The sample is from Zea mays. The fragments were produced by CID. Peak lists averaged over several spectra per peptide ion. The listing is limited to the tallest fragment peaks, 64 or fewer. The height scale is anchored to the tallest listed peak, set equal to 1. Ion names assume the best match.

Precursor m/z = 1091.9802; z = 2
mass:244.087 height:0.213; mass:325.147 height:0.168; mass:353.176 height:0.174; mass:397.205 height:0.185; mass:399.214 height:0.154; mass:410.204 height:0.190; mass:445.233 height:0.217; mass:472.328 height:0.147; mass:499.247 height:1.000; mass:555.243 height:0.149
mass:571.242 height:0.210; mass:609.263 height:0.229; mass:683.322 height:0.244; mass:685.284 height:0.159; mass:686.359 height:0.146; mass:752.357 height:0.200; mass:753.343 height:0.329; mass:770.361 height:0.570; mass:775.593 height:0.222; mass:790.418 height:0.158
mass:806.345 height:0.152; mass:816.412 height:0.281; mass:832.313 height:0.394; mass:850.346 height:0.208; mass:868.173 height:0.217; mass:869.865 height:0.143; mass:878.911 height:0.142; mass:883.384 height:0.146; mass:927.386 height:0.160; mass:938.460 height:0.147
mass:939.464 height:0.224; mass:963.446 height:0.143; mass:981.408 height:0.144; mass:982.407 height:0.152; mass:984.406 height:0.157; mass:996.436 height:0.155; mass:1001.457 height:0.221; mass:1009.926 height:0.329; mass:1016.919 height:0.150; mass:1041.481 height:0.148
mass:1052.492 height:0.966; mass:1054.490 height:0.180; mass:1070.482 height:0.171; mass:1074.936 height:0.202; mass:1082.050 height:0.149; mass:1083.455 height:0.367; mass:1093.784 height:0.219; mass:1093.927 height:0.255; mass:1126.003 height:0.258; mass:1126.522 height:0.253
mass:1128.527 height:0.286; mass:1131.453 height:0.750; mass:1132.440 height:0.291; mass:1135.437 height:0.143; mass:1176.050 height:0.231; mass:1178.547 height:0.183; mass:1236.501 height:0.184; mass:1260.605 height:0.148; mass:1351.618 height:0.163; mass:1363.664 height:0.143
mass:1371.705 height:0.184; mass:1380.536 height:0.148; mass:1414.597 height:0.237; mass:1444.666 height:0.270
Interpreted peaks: 499.25: b_5; 1052.49: b_11; 1131.45: y_12; 770.36: b_8; 832.31: y_9; 1083.46: parent-NH3 2+; 753.34: b_8-NH3; 1132.44: y_12 isotope; 683.32: b_7; 571.24: y_6; 752.36: b_8-H2O; 410.20: b_4-H2O; 1351.62: b_14; 685.28: y_8; 938.46: b_10
Peptide: VAEQAPSSPANPMAM(ox)GGGSGFGF - 85%; alternatively something else - 15%
Formula: C93H139N25O32S2
Explained intensity: 39%
Bond coverage: 8 of 22
Residues the ladder does not order: V1-A5, P6-S7, P9-A10, P12-A14, G18-F23